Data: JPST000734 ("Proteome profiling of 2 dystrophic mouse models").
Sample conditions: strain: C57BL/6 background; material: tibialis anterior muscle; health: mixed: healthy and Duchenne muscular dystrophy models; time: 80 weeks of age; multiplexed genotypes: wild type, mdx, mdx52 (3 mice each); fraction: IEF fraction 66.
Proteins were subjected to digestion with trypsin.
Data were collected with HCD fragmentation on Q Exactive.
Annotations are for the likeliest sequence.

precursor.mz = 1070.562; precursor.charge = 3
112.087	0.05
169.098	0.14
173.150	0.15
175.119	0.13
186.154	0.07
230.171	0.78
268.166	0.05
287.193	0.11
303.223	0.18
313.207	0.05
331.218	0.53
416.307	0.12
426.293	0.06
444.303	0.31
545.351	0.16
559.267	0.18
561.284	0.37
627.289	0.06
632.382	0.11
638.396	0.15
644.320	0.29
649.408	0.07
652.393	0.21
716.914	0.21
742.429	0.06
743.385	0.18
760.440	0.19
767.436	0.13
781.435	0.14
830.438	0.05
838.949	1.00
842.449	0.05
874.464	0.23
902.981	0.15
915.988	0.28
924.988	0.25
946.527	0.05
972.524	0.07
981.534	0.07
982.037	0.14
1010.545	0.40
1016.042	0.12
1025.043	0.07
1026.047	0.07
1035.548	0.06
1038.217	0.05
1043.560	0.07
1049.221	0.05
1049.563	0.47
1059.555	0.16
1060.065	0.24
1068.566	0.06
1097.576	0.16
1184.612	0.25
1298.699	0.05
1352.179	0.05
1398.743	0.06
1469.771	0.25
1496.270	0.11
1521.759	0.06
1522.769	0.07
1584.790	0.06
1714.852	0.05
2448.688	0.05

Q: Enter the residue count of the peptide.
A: It has 25 residues.

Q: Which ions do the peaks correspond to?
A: 175.119 -> y1; 561.284 -> y5; 331.218 -> b1; 444.303 -> b2; 545.351 -> b3; 632.382 -> b4; 760.440 -> b5; 946.527 -> b6; 652.393 -> b7++; 716.914 -> b8++; 781.435 -> b9++; 838.949 -> b10++; 874.464 -> b11++; 924.988 -> b12++; 981.534 -> b13++; 1025.043 -> b14++; 1068.566 -> b15++; 644.320 -> y6-CH4SO; 743.385 -> y7-CH4SO; 1010.545 -> y10-CH4SO; 1097.576 -> y11-CH4SO; 1184.612 -> y12-CH4SO; 1398.743 -> y14-CH4SO; 1469.771 -> y15-CH4SO; 426.293 -> b2-H2O; 742.429 -> b5-H2O; 830.438 -> b10-NH3++; 915.988 -> b12-H2O++; 972.524 -> b13-H2O++; 1016.042 -> b14-H2O++; 1059.555 -> b15-H2O++; 303.223 -> a1; 416.307 -> a2; 1049.221 -> parent-CH4SO+++; 169.098 -> int(PA); 268.166 -> int(PAV); 112.087 -> imm R-NH3; 230.171 -> tag ion; 982.037 -> b13++ iso1; 1060.065 -> b15-H2O++ iso1

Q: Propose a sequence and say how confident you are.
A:
- (+229.16)-TITSQWK(+229.16)EEDATLSSPAVVM(+15.99)PTMGR, probable, 95%

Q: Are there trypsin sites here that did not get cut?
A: 1, located after K7.